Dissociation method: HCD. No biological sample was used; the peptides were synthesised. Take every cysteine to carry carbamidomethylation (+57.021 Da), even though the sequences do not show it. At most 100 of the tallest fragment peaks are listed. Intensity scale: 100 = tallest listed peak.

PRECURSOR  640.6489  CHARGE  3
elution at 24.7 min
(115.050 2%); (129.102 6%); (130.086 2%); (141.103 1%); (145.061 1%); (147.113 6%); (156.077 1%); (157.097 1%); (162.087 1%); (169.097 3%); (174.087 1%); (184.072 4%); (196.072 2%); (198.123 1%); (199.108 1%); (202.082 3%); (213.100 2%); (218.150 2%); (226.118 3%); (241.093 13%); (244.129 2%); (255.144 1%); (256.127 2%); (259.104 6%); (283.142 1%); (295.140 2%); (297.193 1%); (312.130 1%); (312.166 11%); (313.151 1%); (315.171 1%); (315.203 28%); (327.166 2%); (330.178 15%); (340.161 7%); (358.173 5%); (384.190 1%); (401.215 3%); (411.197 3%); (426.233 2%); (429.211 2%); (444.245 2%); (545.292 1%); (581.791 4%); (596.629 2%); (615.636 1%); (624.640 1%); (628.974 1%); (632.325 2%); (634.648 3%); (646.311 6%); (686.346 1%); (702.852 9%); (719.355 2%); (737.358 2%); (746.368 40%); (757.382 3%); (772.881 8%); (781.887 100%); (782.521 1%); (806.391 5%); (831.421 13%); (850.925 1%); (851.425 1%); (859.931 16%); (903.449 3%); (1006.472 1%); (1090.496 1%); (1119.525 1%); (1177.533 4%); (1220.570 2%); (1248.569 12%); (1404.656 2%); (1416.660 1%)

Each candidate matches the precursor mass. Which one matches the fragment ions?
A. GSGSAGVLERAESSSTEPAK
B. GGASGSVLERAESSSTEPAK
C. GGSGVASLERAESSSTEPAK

GGSGVASLERAESSSTEPAK, option C. Matched b and y ions stand at 15 for A, 14 for B and 22 for C.

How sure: 0.99
Fragment assignments: 115.050 = b2, 129.102 = y1-H2O, 130.086 = y1-NH3, 141.103 = internal PA-CO, 145.061 = internal GS, 147.113 = y1, 157.097 = internal GV, 169.097 = internal PA, 174.087 = a3, 184.072 = b3-H2O, 202.082 = b3, 218.150 = y2, 226.118 = internal SGV-H2O, 241.093 = b4-H2O, 244.129 = internal SGV, 259.104 = b4, 297.193 = y3-H2O, 315.203 = y3, 330.178 = a5, 340.161 = b5-H2O, 358.173 = b5, 401.215 = a6, 411.197 = b6-H2O, 426.233 = y4-H2O, 429.211 = b6, 444.245 = y4, 545.292 = y5, 581.791 = y11++, 632.325 = y6, 634.648 = prec-H2O+++, 646.311 = y12++, 702.852 = y13++, 719.355 = y7, 737.358 = y14-H2O++, 746.368 = y14++, 772.881 = y15-H2O++, 781.887 = y15++, 806.391 = y8, 831.421 = y16++, 850.925 = y17-H2O++, 851.425 = y17-NH3++, 859.931 = y17++, 903.449 = y18++, 1006.472 = y10